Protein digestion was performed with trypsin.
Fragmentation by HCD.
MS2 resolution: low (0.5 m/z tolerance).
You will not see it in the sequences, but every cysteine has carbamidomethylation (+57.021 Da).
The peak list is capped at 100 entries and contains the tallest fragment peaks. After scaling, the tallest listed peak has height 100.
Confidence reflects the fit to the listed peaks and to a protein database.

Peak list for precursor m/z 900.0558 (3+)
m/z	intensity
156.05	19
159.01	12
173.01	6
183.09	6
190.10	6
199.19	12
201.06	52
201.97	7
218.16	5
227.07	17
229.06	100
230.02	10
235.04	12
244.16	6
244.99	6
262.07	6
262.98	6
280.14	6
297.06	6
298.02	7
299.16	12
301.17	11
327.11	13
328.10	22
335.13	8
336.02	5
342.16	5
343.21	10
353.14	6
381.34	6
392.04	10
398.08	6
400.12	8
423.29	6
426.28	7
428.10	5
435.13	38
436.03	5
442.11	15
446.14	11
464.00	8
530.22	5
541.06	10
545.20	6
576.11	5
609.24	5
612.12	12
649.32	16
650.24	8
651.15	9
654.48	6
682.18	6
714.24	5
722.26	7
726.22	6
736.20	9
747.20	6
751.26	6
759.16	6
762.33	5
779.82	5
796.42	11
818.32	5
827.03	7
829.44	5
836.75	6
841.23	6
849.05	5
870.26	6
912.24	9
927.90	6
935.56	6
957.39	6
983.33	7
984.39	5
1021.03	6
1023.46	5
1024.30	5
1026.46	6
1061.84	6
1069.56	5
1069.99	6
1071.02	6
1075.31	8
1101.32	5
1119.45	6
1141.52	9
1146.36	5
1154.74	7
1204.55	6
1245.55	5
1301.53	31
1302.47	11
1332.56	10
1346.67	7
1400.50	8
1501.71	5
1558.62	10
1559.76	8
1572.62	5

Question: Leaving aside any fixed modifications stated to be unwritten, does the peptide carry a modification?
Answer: No, there is none to report.

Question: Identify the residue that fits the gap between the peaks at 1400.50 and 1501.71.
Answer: The separation is 101.21, consistent with threonine (T) at residue mass 101.05.

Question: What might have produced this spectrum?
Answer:
#1 VEVYYDGQWGTVCDDDFTIHAAH (99%)

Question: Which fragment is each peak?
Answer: 156.05 is y1, 159.01 is W immonium, 201.06 is a2, 227.07 is y2, 229.06 is b2, 280.14 is y3-H2O, 298.02 is y3, 328.10 is b3, 435.13 is y4, 436.03 is y4 isotope, 530.22 is y5-H2O, 649.32 is y6, 650.24 is y6 isotope, 651.15 is y11++, 796.42 is y7, 1026.46 is y9, 1141.52 is y10, 1301.53 is y11, 1302.47 is y11 isotope, 1400.50 is y12, 1501.71 is y13, 1558.62 is y14, 1559.76 is y14 isotope